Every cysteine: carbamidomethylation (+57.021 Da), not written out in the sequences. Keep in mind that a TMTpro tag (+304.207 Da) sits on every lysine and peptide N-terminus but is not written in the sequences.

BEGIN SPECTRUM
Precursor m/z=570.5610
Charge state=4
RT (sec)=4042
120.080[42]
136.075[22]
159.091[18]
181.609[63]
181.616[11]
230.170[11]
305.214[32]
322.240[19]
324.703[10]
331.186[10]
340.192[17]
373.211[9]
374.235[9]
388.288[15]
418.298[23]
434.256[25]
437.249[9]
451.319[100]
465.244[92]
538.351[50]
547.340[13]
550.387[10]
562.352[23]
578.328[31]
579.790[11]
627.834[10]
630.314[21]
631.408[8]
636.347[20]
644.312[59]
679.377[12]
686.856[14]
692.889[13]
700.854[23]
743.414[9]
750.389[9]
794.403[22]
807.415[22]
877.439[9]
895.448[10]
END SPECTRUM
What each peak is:
| m/z | ion |
|---|---|
| 451.319 | y1 +K |
| 538.351 | y2 +S |
| 636.347 | y8^2 |
| 692.889 | y9^2 +L |
| 743.414 | y10^2 +T |
| 465.244 | b1 +C |
| 578.328 | b2 +I |
| 679.377 | b3 +T |
| 794.403 | b4 +D |
| 895.448 | b5 +T |
| 324.703 | y3-H2O^2 |
| 627.834 | y8-NH3^2 |
| 877.439 | b5-H2O |
| 437.249 | a1 |
| 305.214 | intact tag |
Matches: {"CITDTLQELVNQSK with a sodium ion in place of a proton (+21.982 Da) (unlocalised)": 0.90}
Protein's organism: Homo sapiens
Observed mass: 2278.215 Da

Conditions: Origin (species): Homo sapiens. Conditions of this sample: material: Merkel cell carcinoma cells. The proteins had been digested by trypsin. How were the spectra acquired? On Orbitrap Eclipse, using HCD.